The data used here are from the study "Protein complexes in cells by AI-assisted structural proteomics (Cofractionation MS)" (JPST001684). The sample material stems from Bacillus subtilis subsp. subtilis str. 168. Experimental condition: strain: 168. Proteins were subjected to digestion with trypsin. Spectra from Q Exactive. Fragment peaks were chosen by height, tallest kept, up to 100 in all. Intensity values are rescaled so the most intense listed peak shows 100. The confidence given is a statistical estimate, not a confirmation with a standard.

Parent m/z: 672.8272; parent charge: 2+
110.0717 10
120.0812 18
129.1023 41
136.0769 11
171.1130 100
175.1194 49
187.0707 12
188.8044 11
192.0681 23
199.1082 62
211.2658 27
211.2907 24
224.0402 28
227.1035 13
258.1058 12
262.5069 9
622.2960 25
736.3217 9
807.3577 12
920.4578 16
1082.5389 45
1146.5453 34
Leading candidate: TPPELAADIM[Oxidation]DR
Estimated confidence: secure
Modified residues: oxidation on M10
Chemical formula: C56H93N15O21S
Calculated mass: 1343.6391 Da
Error: +0.5 ppm
Bond coverage: 6 of 11
Protein match: Cell shape-determining protein MreB (mreB, Q01465)
Location: 271-282
Species: Bacillus subtilis
Observed mass: 1343.640 Da
Marked peaks:
171.11: a2
175.12: y1
187.07: int AD
199.11: b2
227.10: int PE
258.11: int AAD
622.30: y11++
736.32: y6
807.36: y7
920.46: y8
1146.55: y10